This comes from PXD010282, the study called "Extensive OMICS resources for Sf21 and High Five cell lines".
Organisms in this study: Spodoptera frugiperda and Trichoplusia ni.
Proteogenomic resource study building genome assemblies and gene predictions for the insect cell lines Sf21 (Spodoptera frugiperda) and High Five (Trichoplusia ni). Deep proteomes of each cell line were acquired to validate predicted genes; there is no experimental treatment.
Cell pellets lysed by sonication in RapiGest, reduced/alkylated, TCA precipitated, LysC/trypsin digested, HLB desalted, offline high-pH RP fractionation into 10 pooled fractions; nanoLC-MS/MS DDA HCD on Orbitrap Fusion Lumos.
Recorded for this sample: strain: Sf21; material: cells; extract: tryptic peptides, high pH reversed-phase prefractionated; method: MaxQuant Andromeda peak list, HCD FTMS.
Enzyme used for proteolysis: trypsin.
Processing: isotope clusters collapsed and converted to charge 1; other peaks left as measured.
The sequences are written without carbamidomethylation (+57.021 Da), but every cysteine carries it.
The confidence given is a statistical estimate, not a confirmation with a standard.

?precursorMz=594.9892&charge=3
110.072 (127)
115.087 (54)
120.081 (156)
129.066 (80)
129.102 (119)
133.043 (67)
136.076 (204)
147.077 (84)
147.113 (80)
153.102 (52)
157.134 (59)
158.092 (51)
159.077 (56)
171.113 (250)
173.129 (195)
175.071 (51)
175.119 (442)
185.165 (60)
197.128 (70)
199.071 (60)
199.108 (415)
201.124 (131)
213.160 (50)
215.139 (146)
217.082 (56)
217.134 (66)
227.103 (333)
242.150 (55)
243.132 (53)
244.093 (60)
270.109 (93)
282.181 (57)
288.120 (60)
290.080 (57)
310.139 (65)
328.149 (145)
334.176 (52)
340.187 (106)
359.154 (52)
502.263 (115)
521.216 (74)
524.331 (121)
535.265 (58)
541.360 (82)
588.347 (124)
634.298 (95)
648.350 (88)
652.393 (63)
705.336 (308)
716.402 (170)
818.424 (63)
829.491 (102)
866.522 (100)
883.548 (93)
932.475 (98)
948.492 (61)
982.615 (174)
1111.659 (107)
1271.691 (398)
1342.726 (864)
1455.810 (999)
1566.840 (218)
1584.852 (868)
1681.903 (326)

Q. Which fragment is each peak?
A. y1 = 175.119; y4 = 541.360; y7 = 883.548; y8 = 982.615; y9 = 1111.659; y10 = 1271.691; y11 = 1342.726; y12 = 1455.810; y13 = 1584.852; y14 = 1681.903; b2 = 199.108; b3 = 328.149; y1-NH3 = 158.092; y4-NH3 = 524.331; y5-NH3 = 652.393; y7-NH3 = 866.522; y13-H2O = 1566.840; b3-H2O = 310.139; a2 = 171.113; internal VT-CO = 173.129; internal TL-H2O = 197.128; internal VT = 201.124; internal TL = 215.139; internal PE = 227.103; internal LQ = 242.150; internal EL = 243.132; internal CE = 290.080; internal PEL = 340.187; imm C(cam) = 133.043

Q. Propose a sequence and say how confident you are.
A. TPELACEVTLQPLRR [confident, 99%]

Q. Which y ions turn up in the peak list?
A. y1, y4, y7, y8, y9, y10, y11, y12, y13 and y14.

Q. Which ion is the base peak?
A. Identity of m/z 1455.810: y12 - the last 12 residues (LACEVTLQPLRR), charge 1+.